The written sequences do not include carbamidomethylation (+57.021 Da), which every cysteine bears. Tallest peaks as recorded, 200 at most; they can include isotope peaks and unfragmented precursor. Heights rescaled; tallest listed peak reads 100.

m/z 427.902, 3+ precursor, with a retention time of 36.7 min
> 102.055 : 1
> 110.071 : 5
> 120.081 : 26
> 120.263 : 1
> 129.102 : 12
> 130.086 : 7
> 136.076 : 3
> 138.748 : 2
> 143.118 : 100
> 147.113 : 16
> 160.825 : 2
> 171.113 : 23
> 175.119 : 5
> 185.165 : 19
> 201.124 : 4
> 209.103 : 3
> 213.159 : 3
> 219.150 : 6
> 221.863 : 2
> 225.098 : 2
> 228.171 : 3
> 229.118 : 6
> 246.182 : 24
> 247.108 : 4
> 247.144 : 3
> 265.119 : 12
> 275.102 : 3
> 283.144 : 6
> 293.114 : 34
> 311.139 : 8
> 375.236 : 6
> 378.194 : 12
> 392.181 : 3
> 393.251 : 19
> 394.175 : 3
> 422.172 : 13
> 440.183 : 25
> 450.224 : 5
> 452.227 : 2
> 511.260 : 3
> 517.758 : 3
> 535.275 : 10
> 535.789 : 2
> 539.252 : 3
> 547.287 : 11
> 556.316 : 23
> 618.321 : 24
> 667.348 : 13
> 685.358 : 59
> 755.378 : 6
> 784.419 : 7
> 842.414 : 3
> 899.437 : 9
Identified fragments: 175.12 -> y1; 375.24 -> y3; 547.29 -> y5; 618.32 -> y6; 755.38 -> y7; 378.19 -> y7++; 842.41 -> y8; 899.44 -> y9; 450.22 -> y9++; 535.28 -> y11++; 213.16 -> b2; 185.17 -> a2; 110.07 -> immonium H
ID: LVGLGSHAGDSLR
Conf.: very high, 99%
Modified residues: none; Chemical formula: C54H92N18O18; Calculated mass: 1280.6837 Da; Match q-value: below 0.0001; Organism: Toxoplasma gondii; Observed mass: 1280.684 Da; Order not fixed by the main ion series: L1-V2, G3-L4, G9-D10, S11-L12

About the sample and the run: Organism(s): Toxoplasma gondii ME49. Sample conditions: strain: ME49; extract: in-gel tryptic digest. The proteins underwent trypsin digestion. What were the spectra measured on? Orbitrap Eclipse.